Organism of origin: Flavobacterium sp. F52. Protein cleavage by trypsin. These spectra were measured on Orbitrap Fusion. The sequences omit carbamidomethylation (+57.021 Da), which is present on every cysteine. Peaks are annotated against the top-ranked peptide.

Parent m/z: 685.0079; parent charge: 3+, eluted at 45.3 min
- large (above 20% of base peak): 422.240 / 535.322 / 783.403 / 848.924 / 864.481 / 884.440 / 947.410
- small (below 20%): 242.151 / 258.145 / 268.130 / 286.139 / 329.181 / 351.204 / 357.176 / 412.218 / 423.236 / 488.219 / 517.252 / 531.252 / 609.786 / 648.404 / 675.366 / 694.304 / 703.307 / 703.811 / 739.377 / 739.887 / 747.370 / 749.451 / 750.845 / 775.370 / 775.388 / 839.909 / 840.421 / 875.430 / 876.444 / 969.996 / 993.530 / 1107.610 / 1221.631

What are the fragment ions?
y3 = 351.20; y4 = 422.24; y5 = 535.32; y6 = 648.40; y7 = 749.45; y8 = 864.48; y9 = 993.53; y11 = 1221.63; y12^2+ = 675.37; y13^2+ = 739.89; y14^2+ = 783.40; y15^2+ = 848.92; y16^2+ = 884.44; b3 = 286.14; b4 = 357.18; b5 = 488.22; b9 = 947.41; b13^2+ = 703.31; y15-H2O^2+ = 839.91; y16-H2O^2+ = 875.43; b3-H2O = 268.13; b13-H2O^2+ = 694.30; b14-H2O^2+ = 750.85; a3 = 258.15; a4 = 329.18; internal GIA = 242.15

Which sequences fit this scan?
- N(+0.98)GIAMSEKDIEDTILAFGK - fairly confident, 95%